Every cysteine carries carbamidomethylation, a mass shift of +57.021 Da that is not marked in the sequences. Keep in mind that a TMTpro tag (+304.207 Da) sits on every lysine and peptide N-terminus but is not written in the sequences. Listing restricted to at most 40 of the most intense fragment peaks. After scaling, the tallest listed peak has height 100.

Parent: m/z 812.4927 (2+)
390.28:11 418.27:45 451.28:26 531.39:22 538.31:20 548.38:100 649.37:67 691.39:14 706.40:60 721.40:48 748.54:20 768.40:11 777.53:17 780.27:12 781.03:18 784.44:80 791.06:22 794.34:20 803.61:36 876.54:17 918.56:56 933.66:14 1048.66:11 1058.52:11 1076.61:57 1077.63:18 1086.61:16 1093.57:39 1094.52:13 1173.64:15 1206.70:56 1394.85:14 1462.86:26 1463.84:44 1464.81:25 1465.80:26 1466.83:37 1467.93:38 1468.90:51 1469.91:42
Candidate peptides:
  ICQVLGTPK (0.99)
Mods: only the fixed ones; Chemical formula: C60[13C]14H128N14[15N]4O19S; Calculated monoisotopic mass: 1622.9675 Da; Precursor mass error: +2.1 ppm; Bonds covered: 5 of 8; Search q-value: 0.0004; Residues whose order the peaks leave open: C2-Q3, V4-G6
Fragment ions:
- a(1), 390.28
- b(1), 418.27
- y(1), 451.28
- y(2)-NH3, 531.39
- y(2), 548.38
- y(3), 649.37
- y(4) or b(3), 706.40
- prec-H2O(2+), 803.61
- y(6), 918.56
- b(7)-H2O, 1058.52
- b(7), 1076.61
- b(7) M+1, 1077.63
- b(8), 1173.64
- y(8), 1206.70

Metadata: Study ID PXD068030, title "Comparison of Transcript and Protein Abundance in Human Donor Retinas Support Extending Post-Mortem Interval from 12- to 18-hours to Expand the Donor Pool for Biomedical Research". organism=Homo sapiens. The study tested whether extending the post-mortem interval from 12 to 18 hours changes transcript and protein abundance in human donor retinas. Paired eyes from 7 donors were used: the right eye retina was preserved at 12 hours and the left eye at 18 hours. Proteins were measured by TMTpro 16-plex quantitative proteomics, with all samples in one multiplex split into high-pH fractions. Recorded for this sample: material: retina (macular punch inferior to fovea); mixed in multiplex: post-mortem interval 12 h and 18 h, 7 donors; fraction: high pH fraction 34% acetonitrile. Proteins were subjected to digestion with trypsin. Measured on Orbitrap Eclipse (CID). Low-resolution MS/MS; allow 0.5 m/z on fragment masses.